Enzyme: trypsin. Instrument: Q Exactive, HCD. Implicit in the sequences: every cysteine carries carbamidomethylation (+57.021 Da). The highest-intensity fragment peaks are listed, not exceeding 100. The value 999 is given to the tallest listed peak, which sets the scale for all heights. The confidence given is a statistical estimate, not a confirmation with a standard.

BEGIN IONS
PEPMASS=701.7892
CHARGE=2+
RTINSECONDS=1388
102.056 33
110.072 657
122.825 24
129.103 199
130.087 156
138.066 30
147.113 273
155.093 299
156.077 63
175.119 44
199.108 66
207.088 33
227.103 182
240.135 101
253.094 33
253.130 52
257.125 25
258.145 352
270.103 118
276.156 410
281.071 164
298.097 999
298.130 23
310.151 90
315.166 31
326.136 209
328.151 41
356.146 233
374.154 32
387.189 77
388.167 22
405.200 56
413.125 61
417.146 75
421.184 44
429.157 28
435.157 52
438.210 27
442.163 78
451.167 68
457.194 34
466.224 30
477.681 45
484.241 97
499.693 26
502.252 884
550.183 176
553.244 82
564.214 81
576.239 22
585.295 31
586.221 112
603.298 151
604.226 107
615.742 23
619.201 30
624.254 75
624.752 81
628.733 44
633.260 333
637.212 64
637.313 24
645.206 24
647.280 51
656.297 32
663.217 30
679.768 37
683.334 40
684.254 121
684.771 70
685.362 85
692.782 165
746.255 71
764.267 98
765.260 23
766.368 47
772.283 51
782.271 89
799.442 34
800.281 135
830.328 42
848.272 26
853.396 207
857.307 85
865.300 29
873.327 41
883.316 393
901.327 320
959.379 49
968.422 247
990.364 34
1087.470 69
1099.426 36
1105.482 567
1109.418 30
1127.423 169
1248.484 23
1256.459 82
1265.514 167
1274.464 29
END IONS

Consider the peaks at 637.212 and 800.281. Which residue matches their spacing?
The gap amounts to 163.069; the matching residue is tyrosine (Y) at residue mass 163.063.

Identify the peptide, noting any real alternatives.
HCHDSYTPEEK
Assignment confidence: very high, 99%
Not ruled out: none close

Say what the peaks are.
102.056 is imm E; 110.072 is imm H; 129.103 is y1-H2O+; 130.087 is y1-NH3+; 147.113 is y1+; 199.108 is int TP; 227.103 is int PE; 253.094 is int HD; 258.145 is y2-H2O+; 270.103 is a2+; 276.156 is y2+; 298.097 is b2+; 328.151 is int TPE; 356.146 is int PEE; 387.189 is y3-H2O+; 405.200 is y3+; 413.125 is int CHD; 417.146 is b3-H2O+; 435.157 is b3+; 442.163 is b7-H2O++; 451.167 is b7++; 457.194 is int TPEE; 484.241 is y4-H2O+; 499.693 is b8++; 502.252 is y4+; 550.183 is b4+; 553.244 is y9++; 564.214 is b9++; 585.295 is y5-H2O+; 603.298 is y5+; 619.201 is b5-H2O+; 624.254 is y10-H2O++; 624.752 is y10-NH3++; 628.733 is b10++; 633.260 is y10++; 637.212 is b5+; 692.782 is parent-H2O++; 766.368 is y6+; 772.283 is a6+; 782.271 is b6-H2O+; 800.281 is b6+; 853.396 is y7+; 873.327 is a7+; 883.316 is b7-H2O+; 901.327 is b7+; 968.422 is y8+; 1087.470 is y9-H2O+; 1099.426 is a9+; 1105.482 is y9+; 1109.418 is b9-H2O+; 1127.423 is b9+; 1248.484 is y10-NH3+; 1256.459 is b10+; 1265.514 is y10+

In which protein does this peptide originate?
Oxygen-dependent coproporphyrinogen-III oxidase, mitochondrial (CPOX, A0A8V0XKY4, Gallus gallus), residues 322 to 332.